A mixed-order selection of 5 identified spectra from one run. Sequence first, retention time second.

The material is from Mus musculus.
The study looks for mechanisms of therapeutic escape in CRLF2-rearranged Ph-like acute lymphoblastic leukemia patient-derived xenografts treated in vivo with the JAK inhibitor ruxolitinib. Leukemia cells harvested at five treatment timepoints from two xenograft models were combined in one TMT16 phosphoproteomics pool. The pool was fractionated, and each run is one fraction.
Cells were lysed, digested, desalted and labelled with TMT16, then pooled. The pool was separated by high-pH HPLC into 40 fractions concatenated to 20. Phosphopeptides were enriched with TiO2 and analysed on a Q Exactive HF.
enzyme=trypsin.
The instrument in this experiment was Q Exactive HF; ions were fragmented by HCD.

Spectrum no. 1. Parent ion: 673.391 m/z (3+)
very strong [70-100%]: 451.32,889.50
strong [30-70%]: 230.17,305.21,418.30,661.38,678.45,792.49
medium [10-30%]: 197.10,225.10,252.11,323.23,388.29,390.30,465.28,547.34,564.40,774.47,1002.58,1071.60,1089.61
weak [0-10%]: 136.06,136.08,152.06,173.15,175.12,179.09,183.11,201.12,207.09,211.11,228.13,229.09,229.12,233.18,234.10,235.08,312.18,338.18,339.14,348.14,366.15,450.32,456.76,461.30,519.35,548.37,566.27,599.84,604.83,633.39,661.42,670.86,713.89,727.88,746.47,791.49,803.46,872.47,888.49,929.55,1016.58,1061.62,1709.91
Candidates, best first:
  [+304.2071]-LENLDLSHNNLK[+304.2071], probability 99%
Marked peaks: 183.11 (int LS-H2O), 197.10 (int SH-CO), 201.12 (int LS), 207.09 (int SH-H2O), 225.10 (int SH), 228.13 (int NL), 229.09 (int NN), 229.12 (int LD), 252.11 (int HN), 305.21 (cleaved tag), 338.18 (int LSH), 339.14 (int SHN), 366.15 (int HNN), 390.30 (a1), 418.30 (b1), 451.32 (y1), 456.76 (y5-NH3^2+), 465.28 (y5^2+), 519.35 (a2), 547.34 (b2), 564.40 (y2), 604.83 (b8-H2O^2+), 633.39 (a3), 661.38 (b3), 661.42 (y3-NH3), 670.86 (b9^2+), 678.45 (y3), 727.88 (b10^2+), 746.47 (a4), 774.47 (b4), 792.49 (y4), 872.47 (b5-NH3), 889.50 (b5), 929.55 (y5), 1002.58 (b6), 1016.58 (y6), 1061.62 (a7), 1071.60 (b7-H2O), 1089.61 (b7)
RT (min): 83.0

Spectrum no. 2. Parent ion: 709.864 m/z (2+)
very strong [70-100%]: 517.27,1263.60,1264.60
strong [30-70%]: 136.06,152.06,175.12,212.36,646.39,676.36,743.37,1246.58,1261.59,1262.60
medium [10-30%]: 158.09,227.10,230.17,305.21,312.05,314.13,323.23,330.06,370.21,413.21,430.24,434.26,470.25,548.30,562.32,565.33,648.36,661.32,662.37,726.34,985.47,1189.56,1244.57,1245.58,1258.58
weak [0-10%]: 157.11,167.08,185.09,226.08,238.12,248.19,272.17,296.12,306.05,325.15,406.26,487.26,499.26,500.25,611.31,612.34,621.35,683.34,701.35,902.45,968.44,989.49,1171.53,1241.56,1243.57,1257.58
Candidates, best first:
  [+304.2071]-ENQPESPSAR, probability 99%
Marked peaks: 157.11 (y1-H2O), 158.09 (y1-NH3), 175.12 (y1), 296.12 (int PES-H2O), 305.21 (cleaved tag), 314.13 (int PES), 406.26 (a1), 413.21 (y4-NH3), 430.24 (y4), 434.26 (b1), 499.26 (y5-H2O), 500.25 (y5-NH3), 517.27 (y5), 548.30 (b2), 648.36 (a3), 676.36 (b3), 701.35 (prec-NH3^2+), 726.34 (y7-NH3), 743.37 (y7), 902.45 (b5), 968.44 (y9-NH3), 985.47 (y9), 989.49 (b6)
RT (min): 14.8

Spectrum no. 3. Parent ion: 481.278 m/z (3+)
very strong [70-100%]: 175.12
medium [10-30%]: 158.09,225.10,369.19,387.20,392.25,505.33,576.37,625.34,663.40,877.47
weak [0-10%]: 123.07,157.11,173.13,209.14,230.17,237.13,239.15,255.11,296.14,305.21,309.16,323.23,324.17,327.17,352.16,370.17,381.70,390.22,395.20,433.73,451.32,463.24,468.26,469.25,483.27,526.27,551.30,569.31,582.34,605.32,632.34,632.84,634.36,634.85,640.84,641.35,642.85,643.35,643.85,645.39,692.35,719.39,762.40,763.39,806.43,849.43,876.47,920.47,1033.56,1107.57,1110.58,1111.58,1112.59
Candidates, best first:
  [+304.2071]-SIASHVRPDR, probability 99%
Marked peaks: 157.11 (y1-H2O), 158.09 (y1-NH3), 175.12 (y1), 209.14 (int HV-CO), 225.10 (int SH), 237.13 (int HV), 296.14 (int ASH), 305.21 (cleaved tag), 324.17 (int SHV), 369.19 (y3-H2O), 370.17 (y3-NH3), 381.70 (y6-NH3^2+), 387.20 (y3), 390.22 (y6^2+), 392.25 (b1), 395.20 (int ASHV), 433.73 (y7^2+), 468.26 (int VRPD), 469.25 (y8^2+), 505.33 (b2), 526.27 (y4-NH3), 576.37 (b3), 625.34 (y5-NH3), 634.36 (b9^2+), 645.39 (b4-H2O), 663.40 (b4), 762.40 (y6-NH3), 849.43 (y7-NH3), 920.47 (y8-NH3), 1033.56 (y9-NH3)
RT (min): 35.4

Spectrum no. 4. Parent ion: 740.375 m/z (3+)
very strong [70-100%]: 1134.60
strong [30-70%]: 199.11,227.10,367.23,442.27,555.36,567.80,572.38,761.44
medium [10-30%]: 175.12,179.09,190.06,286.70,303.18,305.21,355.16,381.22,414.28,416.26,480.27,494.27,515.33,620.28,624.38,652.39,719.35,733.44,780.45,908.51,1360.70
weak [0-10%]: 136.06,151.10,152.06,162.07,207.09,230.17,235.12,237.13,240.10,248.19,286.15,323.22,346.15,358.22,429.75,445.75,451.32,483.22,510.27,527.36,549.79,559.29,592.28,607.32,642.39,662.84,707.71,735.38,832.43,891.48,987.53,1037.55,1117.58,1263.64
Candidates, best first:
  [+304.2071]-HLS[+79.9663]HPEPEQQHVIQR, probability 99%
Marked peaks: 175.12 (y1), 199.11 (int PE-CO), 227.10 (int PE), 235.12 (int HP), 237.13 (int HV), 286.15 (y2-NH3), 303.18 (y2), 305.21 (cleaved tag), 355.16 (int PEQ), 381.22 (b4-H3PO4^2+), 414.28 (a1), 416.26 (y3), 429.75 (b5-H3PO4^2+), 442.27 (b1), 483.22 (int PEQQ), 494.27 (b6-H3PO4^2+), 510.27 (y8-H2O^2+), 515.33 (y4), 527.36 (a2), 555.36 (b2), 559.29 (y9-NH3^2+), 567.80 (y9^2+), 607.32 (b8-H3PO4^2+), 620.28 (int PEQQH), 624.38 (b3-H3PO4), 652.39 (y5), 707.71 (prec-H3PO4^3+), 719.35 (int PEQQHV), 735.38 (b10-H3PO4^2+), 761.44 (b4-H3PO4), 780.45 (y6), 891.48 (y7-NH3), 908.51 (y7), 987.53 (b6-H3PO4), 1037.55 (y8), 1117.58 (y9-NH3), 1134.60 (y9), 1263.64 (y10), 1360.70 (y11)
RT (min): 33.8

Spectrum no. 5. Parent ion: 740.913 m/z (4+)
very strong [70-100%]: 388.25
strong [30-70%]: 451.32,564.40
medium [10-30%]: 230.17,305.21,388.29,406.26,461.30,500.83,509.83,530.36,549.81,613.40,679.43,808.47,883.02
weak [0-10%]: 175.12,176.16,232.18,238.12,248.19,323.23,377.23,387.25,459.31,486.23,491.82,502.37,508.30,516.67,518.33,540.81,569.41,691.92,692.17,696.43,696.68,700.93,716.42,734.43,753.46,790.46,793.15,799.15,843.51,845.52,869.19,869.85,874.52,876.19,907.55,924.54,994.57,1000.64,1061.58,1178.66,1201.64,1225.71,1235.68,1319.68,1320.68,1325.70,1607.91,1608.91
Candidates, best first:
  [+304.2071]-T[+79.9663]PK[+304.2071]T[+79.9663]PK[+304.2071]GPSSVEDIK[+304.2071], probability 99%
Marked peaks: 305.21 (cleaved tag), 451.32 (y1), 459.31 (b3-H3PO4^2+), 486.23 (b1), 508.30 (b3^2+), 549.81 (b4-H3PO4^2+), 564.40 (y2), 679.43 (y3), 716.42 (prec-H3PO4^4+), 790.46 (y4-H2O), 808.47 (y4), 883.02 (y11^2+), 907.55 (y5), 924.54 (y12-H3PO4^2+), 994.57 (y6), 1178.66 (y8), 1235.68 (y9)
RT (min): 70.5